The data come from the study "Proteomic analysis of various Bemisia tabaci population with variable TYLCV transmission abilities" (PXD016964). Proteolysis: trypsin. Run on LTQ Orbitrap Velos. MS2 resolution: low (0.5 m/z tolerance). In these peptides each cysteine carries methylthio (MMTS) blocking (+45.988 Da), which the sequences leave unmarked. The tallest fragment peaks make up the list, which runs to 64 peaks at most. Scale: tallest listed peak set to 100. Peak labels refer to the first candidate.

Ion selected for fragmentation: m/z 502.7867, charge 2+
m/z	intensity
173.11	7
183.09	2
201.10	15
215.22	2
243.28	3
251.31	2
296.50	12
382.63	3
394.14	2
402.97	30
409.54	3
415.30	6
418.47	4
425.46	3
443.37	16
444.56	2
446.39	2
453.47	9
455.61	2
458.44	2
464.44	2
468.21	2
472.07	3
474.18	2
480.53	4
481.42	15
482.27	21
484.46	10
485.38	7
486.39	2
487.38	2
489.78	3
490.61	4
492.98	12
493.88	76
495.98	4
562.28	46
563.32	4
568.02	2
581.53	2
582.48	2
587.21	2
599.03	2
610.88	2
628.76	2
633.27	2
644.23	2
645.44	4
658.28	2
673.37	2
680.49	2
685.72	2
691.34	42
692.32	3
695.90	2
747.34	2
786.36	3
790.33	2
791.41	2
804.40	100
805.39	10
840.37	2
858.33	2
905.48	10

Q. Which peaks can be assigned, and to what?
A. 804.40 y8, 493.88 parent-H2O^2, 562.28 y6, 691.34 y7, 402.97 y8^2, 482.27 b5-H2O, 443.37 b4, 201.10 b2, 805.39 y8+i, 905.48 y9, 453.47 y9^2, 173.11 a2, 415.30 a4, 563.32 y6+i, 692.32 y7+i, 786.36 y8-H2O, 444.56 b4+i, 673.37 y7-H2O, 858.33 b9, 183.09 b2-H2O, 587.21 b6, 644.23 b7, 840.37 b9-H2O

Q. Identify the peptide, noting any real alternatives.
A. VTLEGSGTLK, probability 0.99

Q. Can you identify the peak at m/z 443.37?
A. Identity of m/z 443.37: b4 - the first 4 residues (VTLE), charge 1+.

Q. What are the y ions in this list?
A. y6, y7, y8 and y9.

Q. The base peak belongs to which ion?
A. You are looking at y8 at m/z 804.40, which corresponds to the last 8 residues (LEGSGTLK), charge 1+.

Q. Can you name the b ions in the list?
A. b2, b4, b6, b7 and b9.